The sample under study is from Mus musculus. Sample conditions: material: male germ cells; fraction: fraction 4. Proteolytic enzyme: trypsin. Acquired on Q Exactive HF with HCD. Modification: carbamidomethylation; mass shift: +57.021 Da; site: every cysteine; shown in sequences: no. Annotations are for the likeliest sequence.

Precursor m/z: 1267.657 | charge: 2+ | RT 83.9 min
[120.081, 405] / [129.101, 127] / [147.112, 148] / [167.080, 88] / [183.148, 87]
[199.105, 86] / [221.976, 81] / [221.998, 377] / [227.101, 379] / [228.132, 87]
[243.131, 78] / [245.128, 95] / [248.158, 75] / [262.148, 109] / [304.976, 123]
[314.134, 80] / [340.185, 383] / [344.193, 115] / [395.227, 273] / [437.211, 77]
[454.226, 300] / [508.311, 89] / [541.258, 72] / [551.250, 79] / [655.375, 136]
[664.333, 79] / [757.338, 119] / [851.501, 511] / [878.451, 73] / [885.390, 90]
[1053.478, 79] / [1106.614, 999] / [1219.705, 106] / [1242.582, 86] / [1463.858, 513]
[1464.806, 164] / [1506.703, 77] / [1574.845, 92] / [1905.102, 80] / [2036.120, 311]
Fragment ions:
- y1 +K, 147.112
- y2 +T, 248.158
- y3 +F, 395.227
- y4 +I, 508.311
- y5 +F, 655.375
- y7 +PV, 851.501
- y10 +PSA, 1106.614
- y11 +L, 1219.705
- y1-H2O, 129.101
- y14-NH3, 1574.845
- b10-H2O, 1053.478
- internal-PE-CO, 199.105
- internal-PE, 227.101
- internal-LN, 228.132
- internal-EL, 243.131
- internal-PF, 245.128
- internal-SPE, 314.134
- internal-PEL, 340.185
- internal-PVF, 344.193
- internal-PELN, 454.226
- internal-PELNS, 541.258
- immonium F, 120.081
Sequences that fit:
  VSPELNSTDQPFLPSAPVFIFTK - 90%
Modifications: none
Formula: C119H180N26O35
Theoretical neutral mass: 2533.3104 Da
Matched intensity: 64%
Backbone bonds with an ion: 8 of 22
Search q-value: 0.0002
Protein match: Kinesin-like protein KIF18B (Kif18b, Q6PFD6)
Protein positions: 740-762